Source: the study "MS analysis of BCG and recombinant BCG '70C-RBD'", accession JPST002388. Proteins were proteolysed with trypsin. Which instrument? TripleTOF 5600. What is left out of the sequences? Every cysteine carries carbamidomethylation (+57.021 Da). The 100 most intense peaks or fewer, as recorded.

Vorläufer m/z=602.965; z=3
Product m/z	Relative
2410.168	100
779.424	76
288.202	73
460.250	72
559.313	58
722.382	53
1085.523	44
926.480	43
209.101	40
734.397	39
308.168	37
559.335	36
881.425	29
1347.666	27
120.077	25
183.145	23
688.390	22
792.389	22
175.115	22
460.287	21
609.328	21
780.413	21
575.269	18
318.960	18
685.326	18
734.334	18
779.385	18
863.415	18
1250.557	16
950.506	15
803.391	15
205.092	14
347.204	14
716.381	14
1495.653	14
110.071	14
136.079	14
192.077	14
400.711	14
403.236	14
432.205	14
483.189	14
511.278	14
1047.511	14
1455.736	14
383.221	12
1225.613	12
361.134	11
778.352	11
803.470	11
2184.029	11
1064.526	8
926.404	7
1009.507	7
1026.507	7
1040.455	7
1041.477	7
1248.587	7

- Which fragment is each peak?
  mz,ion
288.202,y_2+ +LR
403.236,y_3+ +D
460.250,y_4+ +G
559.313,y_5+ +V
722.382,y_6+ +Y
779.424,y_7+ +G
926.480,y_8+ +F
209.101,b_2+ +AH
308.168,b_3+ +V
734.397,b_7+
881.425,b_8+ +M[+15.9949]
1085.523,b_10+ +FG
1248.587,b_11+ +Y
1347.666,b_12+ +V
716.381,b_7-H2O+
863.415,b_8-H2O+
432.205,b_8-H2O++
110.071,imm(H)
136.079,imm(Y)

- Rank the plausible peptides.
  * AHVPLSEM[+15.9949]FGYVGDLR - 0.99

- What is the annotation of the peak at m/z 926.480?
  Ion y_8+ is the peak at m/z 926.480: the last 8 residues (FGYVGDLR), charge 1+.

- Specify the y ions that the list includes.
  y2, y3, y4, y5, y6, y7 and y8.